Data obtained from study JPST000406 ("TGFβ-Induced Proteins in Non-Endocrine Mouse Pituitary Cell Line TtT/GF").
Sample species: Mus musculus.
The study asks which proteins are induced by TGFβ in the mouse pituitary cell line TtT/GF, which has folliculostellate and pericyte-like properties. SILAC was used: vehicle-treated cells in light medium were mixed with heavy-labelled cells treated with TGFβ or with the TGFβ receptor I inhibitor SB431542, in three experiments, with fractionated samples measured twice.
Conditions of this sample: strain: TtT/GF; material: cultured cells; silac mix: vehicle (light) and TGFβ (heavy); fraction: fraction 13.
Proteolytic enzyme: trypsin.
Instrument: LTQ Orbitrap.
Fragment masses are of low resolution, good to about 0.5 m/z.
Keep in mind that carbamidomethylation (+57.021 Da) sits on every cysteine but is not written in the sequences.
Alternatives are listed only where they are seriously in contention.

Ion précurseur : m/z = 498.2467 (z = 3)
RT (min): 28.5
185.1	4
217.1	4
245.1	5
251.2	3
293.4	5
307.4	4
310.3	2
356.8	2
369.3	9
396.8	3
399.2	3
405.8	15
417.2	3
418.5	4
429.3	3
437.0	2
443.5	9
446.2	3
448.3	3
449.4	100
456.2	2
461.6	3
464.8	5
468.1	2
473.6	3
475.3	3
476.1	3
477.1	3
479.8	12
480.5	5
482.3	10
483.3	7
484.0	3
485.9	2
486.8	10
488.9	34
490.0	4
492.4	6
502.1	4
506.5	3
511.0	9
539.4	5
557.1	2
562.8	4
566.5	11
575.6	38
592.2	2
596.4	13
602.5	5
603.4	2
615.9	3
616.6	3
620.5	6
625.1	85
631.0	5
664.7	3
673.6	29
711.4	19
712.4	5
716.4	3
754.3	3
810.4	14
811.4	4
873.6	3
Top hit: FPVEENASHLHGR (confidence 99%)
Modified residues: none
Calculated mass: 1491.7219 Da
Error: -2.4 ppm
Explained intensity: 51%
Backbone bonds with an ion: 7 of 12
Protein match: FERRY endosomal RAB5 effector complex subunit 3 (Ferry3, Q91YN0)
Order not shown by the fragments: E5-N6, A7-H9, H11-R13
Assigned peaks: [(217.1, "a2"), (245.1, "b2"), (369.3, "y3"), (449.4, "y12+++"), (482.3, "y4"), (511.0, "y9++"), (566.5, "y10-H2O++"), (575.6, "y10++"), (625.1, "y11++"), (673.6, "y12++"), (716.4, "b6")]